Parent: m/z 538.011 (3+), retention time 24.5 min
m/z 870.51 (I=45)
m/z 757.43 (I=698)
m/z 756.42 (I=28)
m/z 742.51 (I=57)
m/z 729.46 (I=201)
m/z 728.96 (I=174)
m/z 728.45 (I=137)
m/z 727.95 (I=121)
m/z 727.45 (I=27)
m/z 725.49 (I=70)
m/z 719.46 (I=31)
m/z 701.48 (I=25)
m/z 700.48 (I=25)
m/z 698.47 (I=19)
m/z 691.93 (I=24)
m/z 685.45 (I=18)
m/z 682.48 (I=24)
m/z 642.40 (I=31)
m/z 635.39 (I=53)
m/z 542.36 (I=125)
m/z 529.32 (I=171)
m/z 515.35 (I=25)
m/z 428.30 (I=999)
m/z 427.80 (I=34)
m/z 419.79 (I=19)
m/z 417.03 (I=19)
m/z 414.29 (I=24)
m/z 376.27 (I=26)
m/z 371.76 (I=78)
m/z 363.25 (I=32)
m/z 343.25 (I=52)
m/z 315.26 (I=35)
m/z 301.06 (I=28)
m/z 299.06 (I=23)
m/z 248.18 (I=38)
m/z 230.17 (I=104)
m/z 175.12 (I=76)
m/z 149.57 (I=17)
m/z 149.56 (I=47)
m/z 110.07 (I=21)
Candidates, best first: {"(+229.16)-IADLDIPIK(+229.16)R": "99%"}
Calculated mass: 1611.0125 Da
Matched intensity: 72%
Backbone bonds with an ion: 7 of 9
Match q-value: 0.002
Protein: Phosphomannomutase (CTHT_0053830, G0SBJ8)
Taxon: Chaetomium thermophilum
Neutral mass: 1611.011 Da
Residues the ladder does not order: P7-K9
Fragment annotation:
| m/z | ion |
|---|---|
| 175.12 | y1 |
| 230.17 | cleaved tag |
| 315.26 | a1 |
| 343.25 | b1 |
| 363.25 | y4-NH3^2 |
| 371.76 | y4^2 |
| 414.29 | b2 |
| 419.79 | y5-NH3^2 |
| 428.30 | y5^2 |
| 515.35 | y2-NH3 |
| 529.32 | b3 |
| 542.36 | y7^2 |
| 635.39 | y9^2 |
| 642.40 | b4 |
| 719.46 | b9^2 |
| 725.49 | y4-NH3 |
| 742.51 | y4 |
| 757.43 | b5 |
| 870.51 | b6 |

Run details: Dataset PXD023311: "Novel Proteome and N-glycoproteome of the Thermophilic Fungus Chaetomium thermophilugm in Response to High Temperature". The material is from Thermochaetoides thermophila. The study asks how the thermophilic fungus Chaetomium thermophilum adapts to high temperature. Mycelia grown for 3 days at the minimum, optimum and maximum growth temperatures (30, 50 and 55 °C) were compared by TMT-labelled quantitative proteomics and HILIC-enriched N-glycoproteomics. Sample details: strain: CGMCC 3.17990; material: mycelium; medium: CCM medium; time: 3 days growth; temperature: 30, 50 and 55 °C mixed in one TMT set; fraction: 16. Digestion enzyme: trypsin. Fragment spectra were generated by HCD and measured on Q Exactive Plus.